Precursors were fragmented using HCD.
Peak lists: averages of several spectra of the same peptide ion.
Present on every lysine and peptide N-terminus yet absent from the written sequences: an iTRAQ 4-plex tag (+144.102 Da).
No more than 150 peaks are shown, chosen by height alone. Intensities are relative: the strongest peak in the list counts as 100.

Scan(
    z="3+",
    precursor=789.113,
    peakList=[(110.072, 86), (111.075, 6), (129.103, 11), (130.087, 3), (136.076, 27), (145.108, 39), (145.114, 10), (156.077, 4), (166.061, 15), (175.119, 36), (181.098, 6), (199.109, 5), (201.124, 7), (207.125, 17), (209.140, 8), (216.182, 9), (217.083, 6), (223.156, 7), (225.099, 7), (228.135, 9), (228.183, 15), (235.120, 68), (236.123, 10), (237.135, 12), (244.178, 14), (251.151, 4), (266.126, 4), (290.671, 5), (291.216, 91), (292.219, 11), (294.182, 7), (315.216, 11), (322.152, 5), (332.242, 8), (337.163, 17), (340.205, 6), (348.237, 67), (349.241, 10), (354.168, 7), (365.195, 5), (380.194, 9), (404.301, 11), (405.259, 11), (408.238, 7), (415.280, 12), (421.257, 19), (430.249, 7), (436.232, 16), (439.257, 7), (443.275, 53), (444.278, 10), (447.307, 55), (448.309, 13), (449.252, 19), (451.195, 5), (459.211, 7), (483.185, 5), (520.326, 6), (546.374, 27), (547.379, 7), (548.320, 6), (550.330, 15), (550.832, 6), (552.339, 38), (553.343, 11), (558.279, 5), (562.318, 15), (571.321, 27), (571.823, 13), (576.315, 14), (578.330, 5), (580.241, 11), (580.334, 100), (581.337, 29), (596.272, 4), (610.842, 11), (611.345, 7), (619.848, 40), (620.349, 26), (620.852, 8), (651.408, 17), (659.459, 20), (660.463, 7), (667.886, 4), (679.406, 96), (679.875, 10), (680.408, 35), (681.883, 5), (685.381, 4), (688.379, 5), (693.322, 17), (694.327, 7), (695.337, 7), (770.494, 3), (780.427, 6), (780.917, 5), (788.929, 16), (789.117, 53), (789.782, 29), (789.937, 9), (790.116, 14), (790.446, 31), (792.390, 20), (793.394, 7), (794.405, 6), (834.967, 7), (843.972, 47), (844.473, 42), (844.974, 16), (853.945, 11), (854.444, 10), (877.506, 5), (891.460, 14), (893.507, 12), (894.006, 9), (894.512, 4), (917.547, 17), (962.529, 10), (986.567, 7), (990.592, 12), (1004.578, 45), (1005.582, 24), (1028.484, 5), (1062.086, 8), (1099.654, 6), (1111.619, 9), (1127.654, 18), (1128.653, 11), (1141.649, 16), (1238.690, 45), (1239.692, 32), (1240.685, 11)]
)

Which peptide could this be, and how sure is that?
VAQHVPTLHPHSEELVVGK (prob. 0.99)

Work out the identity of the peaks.
- 110.07: imm(H)
- 111.08: imm(H) 13C
- 145.11: cleaved tag
- 181.10: int PT-H2O
- 199.11: int PT
- 207.13: int HP-CO
- 209.14: int HV-CO
- 216.18: a1
- 217.08: int SE
- 223.16: int LH-CO
- 225.10: int HS
- 235.12: int HP
- 236.12: int HP 13C
- 237.14: int HV
- 244.18: b1
- 251.15: int LH
- 266.13: int QH
- 290.67: b4++
- 291.22: y1
- 292.22: y1 13C
- 315.22: b2
- 322.15: int PHS
- 337.16: int AQH
- 340.21: b5++
- 348.24: y2
- 349.24: y2 13C
- 365.20: int QHV
- 415.28: a3
- 430.25: b7-H2O++
- 436.23: int AQHV
- 439.26: b7++
- 443.28: b3
- 444.28: b3 13C
- 447.31: y3
- 448.31: y3 13C
- 449.25: int PTLH
- 451.20: int PHSE
- 459.21: int HPHS
- 483.19: int HSEE
- 546.37: y4
- 547.38: y4 13C
- 552.34: a4
- 553.34: a4 13C
- 571.32: y9++
- 571.82: y9++ 13C
- 580.24: int PHSEE
- 580.33: b4
- 581.34: b4 13C
- 610.84: y10-H2O++
- 611.35: y10-H2O++ 13C
- 619.85: y10++
- 620.35: y10++ 13C
- 620.85: y10++ 13C2
- 651.41: a5
- 659.46: y5
- 660.46: y5 13C
- 679.41: b5
- 680.41: b5 13C
- 688.38: y11++
- 693.32: int PHSEEL
- 694.33: int PHSEEL 13C
- 770.49: y6-H2O
- 789.12: precursor+++
- 834.97: y14-H2O++
- 843.97: y14++
- 844.47: y14++ 13C
- 844.97: y14++ 13C2
- 853.95: b14++
- 854.44: b14++ 13C
- 877.51: b7
- 893.51: y15++
- 894.01: y15++ 13C
- 894.51: y15++ 13C2
- 917.55: y7
- 986.57: y8-H2O
- 990.59: b8
- 1004.58: y8
- 1005.58: y8 13C
- 1099.65: a9
- 1127.65: b9
- 1128.65: b9 13C
- 1238.69: y10
- 1239.69: y10 13C
- 1240.69: y10 13C2

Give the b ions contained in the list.
b1, b2, b3, b4, b5, b7, b8, b9 and b14.